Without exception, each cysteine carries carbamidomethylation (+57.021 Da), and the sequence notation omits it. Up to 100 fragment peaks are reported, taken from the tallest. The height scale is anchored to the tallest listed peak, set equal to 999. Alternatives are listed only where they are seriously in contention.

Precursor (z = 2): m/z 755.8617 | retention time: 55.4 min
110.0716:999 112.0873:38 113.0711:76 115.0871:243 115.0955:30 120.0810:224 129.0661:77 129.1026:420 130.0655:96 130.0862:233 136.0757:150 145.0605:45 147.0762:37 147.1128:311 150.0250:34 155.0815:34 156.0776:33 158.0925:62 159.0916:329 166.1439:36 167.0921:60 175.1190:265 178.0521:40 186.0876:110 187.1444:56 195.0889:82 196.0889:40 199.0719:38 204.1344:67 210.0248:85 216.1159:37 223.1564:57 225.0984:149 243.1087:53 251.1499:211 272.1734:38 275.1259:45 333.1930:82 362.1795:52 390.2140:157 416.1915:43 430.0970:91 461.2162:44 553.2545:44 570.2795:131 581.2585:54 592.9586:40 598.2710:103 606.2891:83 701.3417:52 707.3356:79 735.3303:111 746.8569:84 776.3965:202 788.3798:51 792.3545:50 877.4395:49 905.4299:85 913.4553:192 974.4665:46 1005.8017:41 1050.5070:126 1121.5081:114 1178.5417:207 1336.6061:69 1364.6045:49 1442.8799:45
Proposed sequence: FGQGAHHGLSEGWK
Reliability: 0.99
Modifications: none
Formula: C68H95N21O19
Precursor error: -1.6 ppm
Share of listed intensity explained: 67%
Bond coverage: 8 of 13
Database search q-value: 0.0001
Source protein: Suprabasin (SBSN, Q6UWP8)
Protein's organism: Homo sapiens
Measured neutral mass: 1509.709 Da
Order not shown by the fragments: F1-A5, S10-E11
Annotation:
mz,ion
110.0716,imm H
120.0810,imm F
129.0661,int(GA)
129.1026,y1-H2O
130.0862,y1-NH3
147.1128,y1
158.0925,int(GQ-CO)
159.0916,imm W
167.0921,int(HG-CO)
186.0876,int(GQ)
195.0889,int(HG)
243.1087,int(GQG)
275.1259,int(HH)
333.1930,y2
390.2140,y3
461.2162,b5
570.2795,a6
581.2585,b12-NH3(2+)
598.2710,b6
606.2891,y5
707.3356,a7
735.3303,b7
746.8569,precursor-H2O(2+)
776.3965,y7
792.3545,b8
877.4395,a9
905.4299,b9
913.4553,y8
974.4665,b10-H2O
1050.5070,y9
1121.5081,b11
1178.5417,b12
1364.6045,b13

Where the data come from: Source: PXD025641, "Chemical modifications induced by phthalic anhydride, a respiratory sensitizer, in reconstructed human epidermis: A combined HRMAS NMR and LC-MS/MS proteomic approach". Organism: Homo sapiens. The study examines how the respiratory sensitizer phthalic anhydride chemically modifies proteins in a reconstructed human epidermis model. Epidermis samples topically exposed to 13C-labelled phthalic anhydride were analysed by shotgun proteomics to find haptenated residues, alongside a control sample. Conditions of this sample: material: reconstructed human epidermis; treatment: phthalic anhydride (13C). Cleavage enzyme: trypsin. The instrument used was Q Exactive HF.